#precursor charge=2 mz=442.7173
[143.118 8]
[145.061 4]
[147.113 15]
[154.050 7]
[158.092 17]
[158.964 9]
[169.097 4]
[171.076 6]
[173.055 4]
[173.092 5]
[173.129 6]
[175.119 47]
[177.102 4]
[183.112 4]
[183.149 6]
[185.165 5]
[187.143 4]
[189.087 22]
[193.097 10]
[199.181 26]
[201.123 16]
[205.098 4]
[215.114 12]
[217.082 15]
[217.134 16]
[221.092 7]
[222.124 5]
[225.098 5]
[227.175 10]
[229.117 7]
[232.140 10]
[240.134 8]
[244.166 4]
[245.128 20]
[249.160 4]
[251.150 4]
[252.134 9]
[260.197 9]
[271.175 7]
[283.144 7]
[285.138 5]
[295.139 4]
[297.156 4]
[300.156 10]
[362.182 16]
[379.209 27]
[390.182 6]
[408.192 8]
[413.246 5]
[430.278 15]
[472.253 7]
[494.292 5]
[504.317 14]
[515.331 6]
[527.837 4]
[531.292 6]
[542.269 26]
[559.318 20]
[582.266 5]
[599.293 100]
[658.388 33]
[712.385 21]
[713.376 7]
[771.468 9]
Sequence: GDLGYFGR (very strong)
Elemental formula: C40H57N11O12
Calculated monoisotopic mass: 883.4188 Da
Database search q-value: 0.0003
Protein match: Peptidyl-prolyl cis-trans isomerase (MMYC01_204163, A0A175W743)
Observed mass: 883.420 Da
Order not shown by the fragments: G1-D2
Peak annotations:
175.12 → y1
232.14 → y2
379.21 → y3
542.27 → y4
599.29 → y5
712.39 → y6
173.06 → b2
158.09 → y1-NH3
215.11 → y2-NH3
362.18 → y3-NH3
582.27 → y5-NH3
145.06 → a2
Probable second peptide in the scan: ILVEAIAR (2+), giving b2 227.18, y4 430.28, y5 559.32, y6 658.39, y7 771.47

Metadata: The sample analysed here came from Madurella mycetomatis. Mycelia grown 7 days in iron-deplete medium, ground in liquid nitrogen, SDS lysis, FASP tryptic digest; 250 ng peptides on Dionex RSLCnano with Q Exactive, 2 h 13 min gradient, Top15 DDA; Proteome Discoverer search. Sample details: strain: MM55; material: mycelia; treatment: iron limitation; time: 7 days; medium: iron-deplete yeast nitrogen base with glucose and glutamine, pH 6.5; extract: SDS lysate, FASP tryptic digest. Enzymatic digestion was performed using trypsin. Instrument: Q Exactive, HCD.